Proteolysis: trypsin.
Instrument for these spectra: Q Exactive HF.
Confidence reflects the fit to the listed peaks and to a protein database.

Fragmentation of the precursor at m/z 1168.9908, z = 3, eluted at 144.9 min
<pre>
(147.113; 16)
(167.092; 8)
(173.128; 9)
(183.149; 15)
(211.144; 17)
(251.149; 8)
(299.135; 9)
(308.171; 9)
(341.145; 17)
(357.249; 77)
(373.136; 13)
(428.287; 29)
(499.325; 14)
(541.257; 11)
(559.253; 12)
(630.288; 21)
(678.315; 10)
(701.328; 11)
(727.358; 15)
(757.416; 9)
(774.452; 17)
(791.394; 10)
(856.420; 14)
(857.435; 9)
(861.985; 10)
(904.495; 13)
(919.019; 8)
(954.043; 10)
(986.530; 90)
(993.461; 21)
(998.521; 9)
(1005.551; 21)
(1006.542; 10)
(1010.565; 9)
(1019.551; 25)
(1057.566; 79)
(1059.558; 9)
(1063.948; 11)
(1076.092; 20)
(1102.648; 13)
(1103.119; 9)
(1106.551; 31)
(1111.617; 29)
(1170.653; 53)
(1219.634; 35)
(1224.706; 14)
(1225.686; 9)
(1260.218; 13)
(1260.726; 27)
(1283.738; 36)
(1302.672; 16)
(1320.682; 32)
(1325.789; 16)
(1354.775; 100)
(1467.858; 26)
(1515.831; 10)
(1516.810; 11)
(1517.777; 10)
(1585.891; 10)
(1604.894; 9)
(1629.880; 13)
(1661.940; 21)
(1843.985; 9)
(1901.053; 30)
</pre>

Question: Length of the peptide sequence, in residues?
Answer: 33 residues.

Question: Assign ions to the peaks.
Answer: 147.113 y1, 173.128 a2, 183.149 internal PL-CO, 211.144 internal PL, 251.149 internal HL, 299.135 internal PSN, 308.171 internal IGH, 341.145 internal PDQ, 357.249 y3, 428.287 y4, 499.325 y5, 559.253 internal PDQFA, 630.288 internal PDQFAA, 727.358 b7, 757.416 y7-NH3, 774.452 y7, 986.530 y9, 993.461 b9, 1019.551 b19++, 1057.566 y10, 1076.092 b20++, 1106.551 b10, 1111.617 b21++, 1170.653 y11, 1219.634 b11, 1224.706 b23++, 1260.218 b24++, 1260.726 b24++ iso1, 1283.738 y12, 1302.672 b12-H2O, 1320.682 b12, 1354.775 y13, 1467.858 y14, 1629.880 b15, 1661.940 y16, 1901.053 b18

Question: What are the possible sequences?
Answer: SLDPSNLEHLITPLVTIGHIALLAPDQFAAPLK - confident